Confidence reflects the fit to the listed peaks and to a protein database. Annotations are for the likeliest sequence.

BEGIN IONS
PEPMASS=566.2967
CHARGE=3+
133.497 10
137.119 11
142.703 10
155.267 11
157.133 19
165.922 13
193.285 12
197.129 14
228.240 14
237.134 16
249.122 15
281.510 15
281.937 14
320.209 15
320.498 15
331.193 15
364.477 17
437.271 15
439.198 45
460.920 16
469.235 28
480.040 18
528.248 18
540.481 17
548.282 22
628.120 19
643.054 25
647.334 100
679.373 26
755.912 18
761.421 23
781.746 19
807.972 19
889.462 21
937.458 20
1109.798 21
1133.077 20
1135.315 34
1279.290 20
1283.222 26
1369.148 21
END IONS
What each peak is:
237.13,b2
469.24,b8++
548.28,b5-H2O
647.33,y6
679.37,b6
889.46,y8
937.46,b8
Suggested sequence: VHESILEEINGLSEK
Estimated probability: 90%
Runners-up: none
Modified residues: none; Calculated mass: 1695.8679 Da; Mass error: +0.2 ppm; Matched intensity: 27%; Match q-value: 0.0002

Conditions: Taxonomy: Arabidopsis thaliana. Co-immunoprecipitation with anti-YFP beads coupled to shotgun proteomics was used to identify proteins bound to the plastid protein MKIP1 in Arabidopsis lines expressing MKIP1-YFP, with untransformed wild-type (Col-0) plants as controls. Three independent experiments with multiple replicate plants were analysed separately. Conditions of this sample: strain: Col-0; extract: anti-YFP co-immunoprecipitate. The digest was prepared with trypsin. Acquisition was done on Q Exactive. Peaks come from MaxQuant's processed lists, in which most multiply charged fragments are given as 1+.